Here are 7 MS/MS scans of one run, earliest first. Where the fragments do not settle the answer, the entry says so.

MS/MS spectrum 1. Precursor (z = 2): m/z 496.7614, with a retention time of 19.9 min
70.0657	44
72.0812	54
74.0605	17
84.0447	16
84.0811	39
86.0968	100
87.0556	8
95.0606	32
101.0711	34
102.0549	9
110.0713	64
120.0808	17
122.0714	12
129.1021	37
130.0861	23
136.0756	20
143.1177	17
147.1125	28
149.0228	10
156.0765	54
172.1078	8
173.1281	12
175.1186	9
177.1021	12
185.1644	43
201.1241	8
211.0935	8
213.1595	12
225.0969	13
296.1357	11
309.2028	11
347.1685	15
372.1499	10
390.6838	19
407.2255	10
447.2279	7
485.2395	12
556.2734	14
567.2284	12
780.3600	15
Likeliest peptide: VISHAISEH (prob. 99%)
Calculated mass: 991.5087 Da; Share of listed intensity explained: 54%; Backbone bonds with an ion: 7 of 8; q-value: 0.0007; Order taken from the database: S7-E8
Assignments: 86.0968 = imm(L/I), 110.0713 = imm(H), 156.0765 = y1, 72.0812 = imm(V), 185.1644 = a2, 390.6838 = y7++, 84.0447 = imm(E-H2O), 780.3600 = y7, 347.1685 = y6++, 556.2734 = y5, 225.0969 = internal-SH, 213.1595 = b2, 485.2395 = y4, 173.1281 = internal-IS-CO, 296.1357 = internal-SHA, 372.1499 = y3, 102.0549 = imm(E), 201.1241 = internal-IS, 447.2279 = y8++

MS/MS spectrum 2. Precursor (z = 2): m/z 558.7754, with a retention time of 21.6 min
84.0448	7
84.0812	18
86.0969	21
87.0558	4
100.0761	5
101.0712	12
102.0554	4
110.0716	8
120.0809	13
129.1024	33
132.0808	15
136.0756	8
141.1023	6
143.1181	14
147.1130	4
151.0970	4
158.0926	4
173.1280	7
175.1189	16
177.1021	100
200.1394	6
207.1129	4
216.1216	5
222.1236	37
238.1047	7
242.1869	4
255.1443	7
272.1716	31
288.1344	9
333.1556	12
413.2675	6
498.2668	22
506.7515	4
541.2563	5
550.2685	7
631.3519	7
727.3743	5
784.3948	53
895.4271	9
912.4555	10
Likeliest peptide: (+57.02)-FQGTQPEPR (prob. 85%) or none of these (prob. 15%)
Calculated mass: 1115.5360 Da; Share of listed intensity explained: 55%; Backbone bonds with an ion: 6 of 8; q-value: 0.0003; Order taken from the database: T4-Q5, P6-E7
Assignments: 177.1021 = a1, 784.3948 = y7, 272.1716 = y2, 498.2668 = y4, 175.1189 = y1, 120.0809 = imm(F), 101.0712 = imm(Q), 333.1556 = b2, 912.4555 = y8, 895.4271 = y8-NH3, 84.0448 = imm(E-H2O), 255.1443 = y2-NH3, 727.3743 = y6, 102.0554 = imm(E), 158.0926 = y1-NH3

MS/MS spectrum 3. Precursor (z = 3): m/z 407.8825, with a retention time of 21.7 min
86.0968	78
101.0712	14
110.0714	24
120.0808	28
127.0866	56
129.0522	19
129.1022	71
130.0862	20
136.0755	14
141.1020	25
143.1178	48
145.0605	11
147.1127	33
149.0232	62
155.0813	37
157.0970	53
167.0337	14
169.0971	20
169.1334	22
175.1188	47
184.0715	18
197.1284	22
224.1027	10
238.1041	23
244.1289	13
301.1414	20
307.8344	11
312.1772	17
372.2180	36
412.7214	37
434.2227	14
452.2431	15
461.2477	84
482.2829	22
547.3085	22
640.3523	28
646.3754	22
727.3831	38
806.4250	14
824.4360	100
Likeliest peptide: VGSGPPSGTGLHR (prob. 99%)
Calculated mass: 1220.6262 Da; Share of listed intensity explained: 59%; Backbone bonds with an ion: 9 of 12; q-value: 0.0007; Order taken from the database: V1-G2, G8-T9, G10-L11
Assignments: 824.4360 = y8, 461.2477 = y9++, 86.0968 = imm(L/I), 129.1022 = a2, 127.0866 = internal-GP-CO, 157.0970 = b2, 175.1188 = y1, 727.3831 = y7, 155.0813 = internal-GP, 412.7214 = y8++, 640.3523 = y6, 110.0714 = imm(H), 482.2829 = y4, 312.1772 = y2, 452.2431 = y9-H2O++, 806.4250 = y8-H2O, 244.1289 = b3, 145.0605 = internal-GS

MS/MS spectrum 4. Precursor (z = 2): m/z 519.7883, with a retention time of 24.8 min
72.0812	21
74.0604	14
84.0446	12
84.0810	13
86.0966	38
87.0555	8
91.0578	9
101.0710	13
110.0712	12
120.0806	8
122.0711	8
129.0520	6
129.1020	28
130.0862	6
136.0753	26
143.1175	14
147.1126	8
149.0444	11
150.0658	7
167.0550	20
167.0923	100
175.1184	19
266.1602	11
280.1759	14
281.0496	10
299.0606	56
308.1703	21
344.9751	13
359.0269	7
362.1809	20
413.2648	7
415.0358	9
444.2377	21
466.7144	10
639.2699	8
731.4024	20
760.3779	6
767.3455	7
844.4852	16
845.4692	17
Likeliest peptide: H(+57.02)LVQESLR (prob. 15%) or (+57.02)-HLVQESLR (prob. 10%) or none of these (prob. 75%)
The fragments leave the site open.
Assignments, taking the likeliest candidate: 167.0923 = a1, 86.0966 = imm(L/I), 72.0812 = imm(V), 308.1703 = b2, 731.4024 = y6, 175.1184 = y1, 844.4852 = y7, 280.1759 = a2, 101.0710 = imm(Q), 110.0712 = imm(H), 84.0446 = imm(E-H2O)

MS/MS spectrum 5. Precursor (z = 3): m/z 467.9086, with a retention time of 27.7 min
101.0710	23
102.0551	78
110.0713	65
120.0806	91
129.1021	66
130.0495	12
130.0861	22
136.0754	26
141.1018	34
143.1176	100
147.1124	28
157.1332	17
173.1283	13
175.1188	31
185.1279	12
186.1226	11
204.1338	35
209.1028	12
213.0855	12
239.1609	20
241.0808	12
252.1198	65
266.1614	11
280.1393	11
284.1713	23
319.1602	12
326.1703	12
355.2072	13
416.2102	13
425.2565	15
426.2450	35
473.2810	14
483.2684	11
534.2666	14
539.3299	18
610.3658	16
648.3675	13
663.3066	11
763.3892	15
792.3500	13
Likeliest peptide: (+57.02)-KSNFEEALAAHK (prob. 65%) or K(+57.02)SNFEEALAAHK (prob. 5%) or none of these (prob. 30%)
The fragments leave the site open.
Assignments, taking the likeliest candidate: 120.0806 = imm(F), 102.0551 = imm(E), 129.1021 = y1-H2O, 110.0713 = imm(H), 426.2450 = y4, 147.1124 = y1, 284.1713 = y2, 130.0861 = y1-NH3, 539.3299 = y5, 610.3658 = y6, 534.2666 = b4, 792.3500 = b6, 355.2072 = y3, 280.1393 = internal-AAH, 663.3066 = b5, 266.1614 = y2-H2O, 186.1226 = b1

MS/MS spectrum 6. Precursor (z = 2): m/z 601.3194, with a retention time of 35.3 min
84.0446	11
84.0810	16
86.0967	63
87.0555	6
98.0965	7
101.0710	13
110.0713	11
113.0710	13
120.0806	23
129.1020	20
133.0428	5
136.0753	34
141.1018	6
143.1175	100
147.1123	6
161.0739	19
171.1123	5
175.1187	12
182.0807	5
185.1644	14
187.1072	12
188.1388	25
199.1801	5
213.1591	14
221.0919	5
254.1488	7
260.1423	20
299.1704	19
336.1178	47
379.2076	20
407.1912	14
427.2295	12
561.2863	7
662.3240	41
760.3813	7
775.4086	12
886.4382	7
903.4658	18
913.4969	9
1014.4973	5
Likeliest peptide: (+57.02)-LQQLPADFGR (prob. 90%)
Calculated mass: 1200.6251 Da; Share of listed intensity explained: 52%; Backbone bonds with an ion: 6 of 9; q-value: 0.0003; Order taken from the database: P5-D7, F8-G9
Assignments: 143.1175 = a1, 86.0967 = imm(L/I), 662.3240 = y6, 120.0806 = imm(F), 379.2076 = y3, 299.1704 = b2, 903.4658 = y8, 101.0710 = imm(Q), 175.1187 = y1, 427.2295 = b3, 775.4086 = y7, 84.0446 = imm(Q-NH3), 886.4382 = y8-NH3, 171.1123 = b1, 1014.4973 = y9-NH3

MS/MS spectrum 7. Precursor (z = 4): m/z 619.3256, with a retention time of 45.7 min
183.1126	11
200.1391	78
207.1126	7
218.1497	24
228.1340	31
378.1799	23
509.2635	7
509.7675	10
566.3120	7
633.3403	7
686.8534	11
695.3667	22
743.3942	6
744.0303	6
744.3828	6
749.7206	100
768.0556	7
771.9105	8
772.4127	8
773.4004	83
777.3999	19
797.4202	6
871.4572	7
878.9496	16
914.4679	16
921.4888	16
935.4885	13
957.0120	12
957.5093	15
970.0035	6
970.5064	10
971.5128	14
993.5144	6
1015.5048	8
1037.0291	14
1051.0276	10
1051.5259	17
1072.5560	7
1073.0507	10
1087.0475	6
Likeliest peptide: (+57.02)-VAYWRQAGLSYIRFSQIC(+57.02)AK (prob. 85%) or none of these (prob. 15%)
Calculated mass: 2473.2689 Da; Share of listed intensity explained: 61%; Backbone bonds with an ion: 10 of 19; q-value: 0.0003; Order taken from the database: Q6-A7, S10-I17, A19-K20
Assignments: 749.7206 = y18+++, 773.4004 = y19+++, 200.1391 = a2, 228.1340 = b2, 218.1497 = y2, 378.1799 = y3, 695.3667 = y17+++, 914.4679 = b7-H2O, 686.8534 = y11++, 772.4127 = y13++ iso1, 771.9105 = y13++, 871.4572 = y15++, 633.3403 = y16+++, 743.3942 = y12++

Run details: The sample: material: liver. The digestion used trypsin. Dissociation method: HCD.